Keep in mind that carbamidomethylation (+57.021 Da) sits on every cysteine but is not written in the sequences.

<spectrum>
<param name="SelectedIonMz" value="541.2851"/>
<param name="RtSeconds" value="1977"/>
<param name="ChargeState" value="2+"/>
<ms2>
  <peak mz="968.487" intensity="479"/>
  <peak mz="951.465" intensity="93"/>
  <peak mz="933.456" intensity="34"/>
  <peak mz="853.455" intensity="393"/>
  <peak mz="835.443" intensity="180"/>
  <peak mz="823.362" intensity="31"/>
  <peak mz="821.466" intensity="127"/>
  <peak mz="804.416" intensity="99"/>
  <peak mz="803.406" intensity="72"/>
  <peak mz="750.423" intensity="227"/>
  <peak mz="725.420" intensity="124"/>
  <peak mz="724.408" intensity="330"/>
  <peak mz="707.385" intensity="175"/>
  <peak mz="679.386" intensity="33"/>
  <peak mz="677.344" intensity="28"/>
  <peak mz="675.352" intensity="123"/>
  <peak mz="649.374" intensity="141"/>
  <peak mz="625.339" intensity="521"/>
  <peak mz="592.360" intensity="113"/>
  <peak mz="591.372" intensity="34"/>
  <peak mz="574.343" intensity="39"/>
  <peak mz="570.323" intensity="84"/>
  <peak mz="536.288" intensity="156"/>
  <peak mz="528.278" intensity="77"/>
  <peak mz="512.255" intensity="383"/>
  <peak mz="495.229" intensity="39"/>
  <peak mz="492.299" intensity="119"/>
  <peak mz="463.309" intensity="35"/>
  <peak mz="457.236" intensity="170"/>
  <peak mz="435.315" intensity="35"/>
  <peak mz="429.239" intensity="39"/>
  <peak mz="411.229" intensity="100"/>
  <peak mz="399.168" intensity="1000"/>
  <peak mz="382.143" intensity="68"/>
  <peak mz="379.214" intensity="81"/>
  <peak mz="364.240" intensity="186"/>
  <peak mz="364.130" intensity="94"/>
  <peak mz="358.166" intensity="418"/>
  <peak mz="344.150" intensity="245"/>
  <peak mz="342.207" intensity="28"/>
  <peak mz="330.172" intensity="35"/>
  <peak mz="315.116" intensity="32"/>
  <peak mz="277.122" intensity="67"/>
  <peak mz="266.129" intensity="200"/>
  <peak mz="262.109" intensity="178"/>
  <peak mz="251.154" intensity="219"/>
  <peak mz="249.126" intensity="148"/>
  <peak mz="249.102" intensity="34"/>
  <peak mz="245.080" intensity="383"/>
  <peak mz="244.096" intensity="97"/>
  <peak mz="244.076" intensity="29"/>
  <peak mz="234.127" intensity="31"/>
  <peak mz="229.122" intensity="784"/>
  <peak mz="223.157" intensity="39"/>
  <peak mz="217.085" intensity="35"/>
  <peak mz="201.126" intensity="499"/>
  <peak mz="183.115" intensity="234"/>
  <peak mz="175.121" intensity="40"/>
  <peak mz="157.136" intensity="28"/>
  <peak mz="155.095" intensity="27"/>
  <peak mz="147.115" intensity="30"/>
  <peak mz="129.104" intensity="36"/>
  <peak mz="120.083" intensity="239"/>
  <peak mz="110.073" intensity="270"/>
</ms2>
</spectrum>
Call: IDEVLLHQD (99%)
Chemical formula: C47H76N12O17; Calculated mass: 1080.5451 Da; Bonds covered: 7 of 8; Precursor neutral mass: 1080.556 Da
Labelled peaks:
- 110.073: immonium H
- 201.126: a2
- 223.157: int. LH-CO
- 229.122: b2
- 244.096: y2-H2O
- 245.080: y2-NH3
- 251.154: int. LH
- 262.109: y2
- 266.129: int. HQ
- 330.172: a3
- 342.207: int. EVL
- 344.150: int. DEV
- 358.166: b3
- 364.240: int. LLH
- 379.214: int. LHQ
- 382.143: y3-NH3
- 399.168: y3
- 429.239: a4
- 457.236: b4
- 463.309: int. VLLH
- 492.299: int. LLHQ
- 495.229: y4-NH3
- 512.255: y4
- 570.323: b5
- 625.339: y5
- 707.385: y6-NH3
- 724.408: y6
- 835.443: y7-H2O
- 853.455: y7
- 951.465: y8-NH3
- 968.487: y8

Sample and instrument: The analysed material came from Homo sapiens. Acquired with HCD fragmentation.